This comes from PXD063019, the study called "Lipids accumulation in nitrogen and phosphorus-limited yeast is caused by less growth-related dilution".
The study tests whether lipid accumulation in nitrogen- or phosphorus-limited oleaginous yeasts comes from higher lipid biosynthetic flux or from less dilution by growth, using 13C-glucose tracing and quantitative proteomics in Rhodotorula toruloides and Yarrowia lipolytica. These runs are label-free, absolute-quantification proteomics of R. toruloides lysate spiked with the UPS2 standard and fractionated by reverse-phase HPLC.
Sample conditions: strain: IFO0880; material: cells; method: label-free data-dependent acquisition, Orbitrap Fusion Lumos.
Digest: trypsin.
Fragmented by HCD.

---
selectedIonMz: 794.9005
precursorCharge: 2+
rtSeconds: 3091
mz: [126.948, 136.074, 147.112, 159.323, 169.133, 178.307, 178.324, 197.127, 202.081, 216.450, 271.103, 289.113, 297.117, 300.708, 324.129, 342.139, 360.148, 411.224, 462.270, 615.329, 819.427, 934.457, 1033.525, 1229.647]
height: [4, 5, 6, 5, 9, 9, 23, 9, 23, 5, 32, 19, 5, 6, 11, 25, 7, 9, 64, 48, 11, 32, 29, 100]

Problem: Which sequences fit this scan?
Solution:
#1 SNSAPVVDSNGVPAFK, 0.99

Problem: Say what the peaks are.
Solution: 147.112 [y1] | 462.270 [y4] | 819.427 [y8] | 934.457 [y9] | 1033.525 [y10] | 1229.647 [y12] | 615.329 [y12++] | 202.081 [b2] | 289.113 [b3] | 360.148 [b4] | 271.103 [b3-H2O] | 342.139 [b4-H2O] | 169.133 [int PV-CO] | 197.127 [int PV] | 411.224 [int PVVD]

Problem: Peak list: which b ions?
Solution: b2, b3 and b4.

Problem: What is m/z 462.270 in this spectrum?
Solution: What appears at m/z 462.270 is y4, namely the last 4 residues (PAFK), charge 1+.

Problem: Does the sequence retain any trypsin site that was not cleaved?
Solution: No missed sites.

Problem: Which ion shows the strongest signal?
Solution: m/z 1229.647 represents y12, namely the last 12 residues (PVVDSNGVPAFK), charge 1+.